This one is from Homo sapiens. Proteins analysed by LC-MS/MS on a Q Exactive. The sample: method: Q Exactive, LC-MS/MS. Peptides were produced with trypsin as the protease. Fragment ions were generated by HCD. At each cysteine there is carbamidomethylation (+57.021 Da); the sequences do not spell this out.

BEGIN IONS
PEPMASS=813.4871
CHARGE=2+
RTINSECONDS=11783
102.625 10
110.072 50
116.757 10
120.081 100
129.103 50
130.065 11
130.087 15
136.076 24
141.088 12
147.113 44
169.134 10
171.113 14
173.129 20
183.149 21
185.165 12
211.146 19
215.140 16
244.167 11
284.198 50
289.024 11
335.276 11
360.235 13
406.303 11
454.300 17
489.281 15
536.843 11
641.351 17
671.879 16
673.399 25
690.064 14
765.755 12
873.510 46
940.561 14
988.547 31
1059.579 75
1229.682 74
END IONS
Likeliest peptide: LGLLGLAN(deam)SLAIEGRK (0.99)
Mods: deamidation on N8; Formula: C72H128N20O22; Precursor error: +5.2 ppm; Matched intensity: 53%; Bonds covered: 11 of 15; Species: Homo sapiens; Precursor neutral mass: 1624.960 Da; Order not fixed by the main ion series: L1-G2, S9-L10, A11-I12, G14-R15
Fragment ions: 129.103 y1-H2O; 130.087 y1-NH3; 147.113 y1; 171.113 b2; 284.198 b3; 360.235 y3; 454.300 b5; 489.281 y4; 671.879 y13++; 673.399 y6; 873.510 y8; 988.547 y9; 1059.579 y10; 1229.682 y12